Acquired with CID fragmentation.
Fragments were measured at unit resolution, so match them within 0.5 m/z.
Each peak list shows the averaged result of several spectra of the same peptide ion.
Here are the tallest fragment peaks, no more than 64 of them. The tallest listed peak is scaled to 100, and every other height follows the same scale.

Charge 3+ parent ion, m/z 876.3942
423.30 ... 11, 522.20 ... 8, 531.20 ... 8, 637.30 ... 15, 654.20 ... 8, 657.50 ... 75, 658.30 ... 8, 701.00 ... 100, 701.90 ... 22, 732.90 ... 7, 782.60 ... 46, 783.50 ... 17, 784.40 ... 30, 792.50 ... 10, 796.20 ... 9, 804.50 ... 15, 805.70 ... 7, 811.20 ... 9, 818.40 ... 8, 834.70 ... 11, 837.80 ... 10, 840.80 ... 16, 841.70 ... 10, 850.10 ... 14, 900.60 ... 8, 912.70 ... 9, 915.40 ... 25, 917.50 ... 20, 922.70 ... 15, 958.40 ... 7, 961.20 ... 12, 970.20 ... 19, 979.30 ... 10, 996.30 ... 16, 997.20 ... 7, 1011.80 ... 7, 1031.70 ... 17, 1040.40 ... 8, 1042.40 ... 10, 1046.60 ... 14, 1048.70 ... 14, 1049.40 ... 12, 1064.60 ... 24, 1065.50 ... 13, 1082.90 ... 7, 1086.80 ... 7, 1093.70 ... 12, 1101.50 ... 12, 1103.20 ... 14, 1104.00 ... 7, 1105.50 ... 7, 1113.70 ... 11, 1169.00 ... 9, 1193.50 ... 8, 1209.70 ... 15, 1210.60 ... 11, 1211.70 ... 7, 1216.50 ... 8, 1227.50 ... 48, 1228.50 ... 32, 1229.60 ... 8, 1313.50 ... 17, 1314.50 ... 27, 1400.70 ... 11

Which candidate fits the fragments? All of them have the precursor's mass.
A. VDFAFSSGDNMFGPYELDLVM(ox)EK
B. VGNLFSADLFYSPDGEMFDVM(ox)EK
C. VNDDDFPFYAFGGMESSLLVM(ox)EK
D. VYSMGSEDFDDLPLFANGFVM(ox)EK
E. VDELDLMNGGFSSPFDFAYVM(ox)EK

(B)

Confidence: 0.99
Peak annotations: 423.30 -> y3 | 522.20 -> y4 | 531.20 -> b5 | 637.30 -> y5 | 657.50 -> y11²⁺ | 701.00 -> y12²⁺ | 782.60 -> y13²⁺ | 784.40 -> y6 | 792.50 -> b15²⁺ | 804.50 -> b8 | 900.60 -> b9-NH3 | 912.70 -> y15²⁺ | 915.40 -> y7 | 917.50 -> b9 | 922.70 -> b17²⁺ | 970.20 -> y16²⁺ | 996.30 -> b18²⁺ or y17-H2O²⁺ | 1046.60 -> b10-H2O | 1049.40 -> y18²⁺ | 1064.60 -> b10 | 1065.50 -> b10 iso1 | 1101.50 -> y9 | 1103.20 -> b20²⁺ | 1216.50 -> y10 | 1313.50 -> y11 | 1314.50 -> b12 | 1400.70 -> y12